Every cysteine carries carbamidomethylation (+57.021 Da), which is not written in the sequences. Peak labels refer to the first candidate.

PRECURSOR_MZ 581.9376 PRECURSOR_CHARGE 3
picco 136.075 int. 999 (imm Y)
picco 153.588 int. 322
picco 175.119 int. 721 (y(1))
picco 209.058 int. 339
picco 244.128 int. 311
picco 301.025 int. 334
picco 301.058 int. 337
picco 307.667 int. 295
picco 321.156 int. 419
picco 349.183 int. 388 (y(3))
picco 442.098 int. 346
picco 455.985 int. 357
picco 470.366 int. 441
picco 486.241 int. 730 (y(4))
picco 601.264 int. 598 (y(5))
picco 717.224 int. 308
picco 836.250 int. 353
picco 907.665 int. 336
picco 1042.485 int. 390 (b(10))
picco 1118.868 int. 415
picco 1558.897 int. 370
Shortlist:
  LNHGTVAADYTDHSSR (fairly high, 90%)
Mods: none
Molecular formula: C72H110N24O27
Theoretical neutral mass: 1742.7972 Da
Precursor mass error: -3.6 ppm
Bonds covered: 5 of 15
From protein: NADH-quinone oxidoreductase, membrane subunit M (nuoM, A0A0K2G6M5)
Protein positions: 502-517
Residues the ladder does not order: L1-Y10

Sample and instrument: Organism: Nitrospira moscoviensis. Experimental condition: run type: fraction series; strain: M-1; genome: NZ_CP011801.1; material: cells; medium: NOB mineral salts medium with nitrite; setting: membrane bioreactor, steady state; extract: soluble protein fraction, high pH reversed-phase fractionated; fraction: high pH fraction 8. Enzyme: trypsin. These spectra were measured on Q Exactive.